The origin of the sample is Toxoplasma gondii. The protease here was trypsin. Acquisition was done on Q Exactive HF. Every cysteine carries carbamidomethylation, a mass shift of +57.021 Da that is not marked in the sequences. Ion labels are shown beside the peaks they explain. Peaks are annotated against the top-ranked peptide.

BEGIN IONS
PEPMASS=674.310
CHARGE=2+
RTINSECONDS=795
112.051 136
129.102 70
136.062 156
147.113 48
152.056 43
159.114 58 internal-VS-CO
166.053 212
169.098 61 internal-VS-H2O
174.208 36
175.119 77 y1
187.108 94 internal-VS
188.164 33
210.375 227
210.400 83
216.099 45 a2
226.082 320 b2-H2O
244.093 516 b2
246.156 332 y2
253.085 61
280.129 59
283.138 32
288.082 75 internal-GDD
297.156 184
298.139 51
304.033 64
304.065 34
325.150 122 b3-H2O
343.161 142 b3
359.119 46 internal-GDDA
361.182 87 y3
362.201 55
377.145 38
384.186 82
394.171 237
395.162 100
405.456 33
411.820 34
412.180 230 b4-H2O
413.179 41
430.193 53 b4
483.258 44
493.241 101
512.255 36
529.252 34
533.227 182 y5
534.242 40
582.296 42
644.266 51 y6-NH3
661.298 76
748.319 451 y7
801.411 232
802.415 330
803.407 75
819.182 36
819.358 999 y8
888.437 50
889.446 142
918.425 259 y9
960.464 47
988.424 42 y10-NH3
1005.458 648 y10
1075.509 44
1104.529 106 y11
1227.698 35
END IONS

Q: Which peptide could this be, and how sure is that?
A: ENVSVASQGDDAR - firm

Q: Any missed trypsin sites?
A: It has none.

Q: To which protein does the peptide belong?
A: Uncharacterized protein (TGRH88_039400, A0A7J6JXU5), residues 312 to 324.

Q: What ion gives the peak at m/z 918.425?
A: The signal at m/z 918.425 corresponds to y9, namely the last 9 residues (VASQGDDAR), charge 1+.